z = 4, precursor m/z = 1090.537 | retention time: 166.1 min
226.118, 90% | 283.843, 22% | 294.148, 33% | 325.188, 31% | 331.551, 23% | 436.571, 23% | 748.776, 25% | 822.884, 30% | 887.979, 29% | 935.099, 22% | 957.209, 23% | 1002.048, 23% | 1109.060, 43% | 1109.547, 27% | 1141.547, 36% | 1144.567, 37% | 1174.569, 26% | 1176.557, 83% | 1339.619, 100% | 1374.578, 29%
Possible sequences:
  TIMGGIHSTFMYPQVLTEAPETDYVVRGEGEEVTVN[Deamidated]LM[Oxidation]K (0.35)
  TIMGGIHSTFMYPQVLTEAPETDYVVRGEGEEVTVNLM[Oxidation]K as its M+1 isotope (0.25)
  something unlisted (0.40)
The extra dalton could be deamidation or an isotope peak.
Measured neutral mass: 4358.119 Da
Annotated peaks, assuming the first: [(294.148, "y_2"), (1141.547, "y_20++"), (1176.557, "b_11"), (1339.619, "b_12"), (1109.547, "y_20-CH4SO++"), (325.188, "int PQV")]

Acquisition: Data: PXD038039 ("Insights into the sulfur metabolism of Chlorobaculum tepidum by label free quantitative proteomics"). The origin of the sample is Chlorobaculum tepidum TLS. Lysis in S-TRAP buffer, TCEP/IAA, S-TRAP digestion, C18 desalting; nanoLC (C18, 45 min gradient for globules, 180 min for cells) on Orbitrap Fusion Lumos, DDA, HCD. Conditions of this sample: material: whole cell lysate; time: 20 hours post incubation. Proteins were proteolysed with trypsin. Acquired with HCD fragmentation.